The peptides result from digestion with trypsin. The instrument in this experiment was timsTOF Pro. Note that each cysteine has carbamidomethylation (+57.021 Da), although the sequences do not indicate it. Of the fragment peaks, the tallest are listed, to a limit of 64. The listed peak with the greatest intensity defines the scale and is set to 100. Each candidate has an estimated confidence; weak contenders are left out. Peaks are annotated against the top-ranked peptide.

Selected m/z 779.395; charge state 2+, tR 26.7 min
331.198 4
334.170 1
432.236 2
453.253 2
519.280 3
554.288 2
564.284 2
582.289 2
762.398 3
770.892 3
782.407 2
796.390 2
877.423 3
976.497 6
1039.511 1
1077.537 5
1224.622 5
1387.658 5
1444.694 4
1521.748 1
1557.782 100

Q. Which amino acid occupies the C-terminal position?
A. Lysine, K.

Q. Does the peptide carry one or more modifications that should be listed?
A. Nope.

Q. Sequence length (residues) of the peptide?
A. A total of 14 residues.

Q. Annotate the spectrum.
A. {"331.198": "y3", "519.280": "y5", "762.398": "y7", "877.423": "y8", "976.497": "y9", "1077.537": "y10", "1224.622": "y11", "1387.658": "y12", "1444.694": "y13", "334.170": "b3", "582.289": "b5", "796.390": "b7", "1039.511": "b9", "564.284": "b5-H2O", "770.892": "precursor-NH3 2+", "1557.782": "precursor"}

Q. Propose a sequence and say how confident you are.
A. LGYFTVDKDSTPSK (very high)

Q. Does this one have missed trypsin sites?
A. Total missed: 1 (after K8).

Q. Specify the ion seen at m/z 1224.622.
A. m/z 1224.622 is due to y11, that is, the last 11 residues (FTVDKDSTPSK), charge 1+.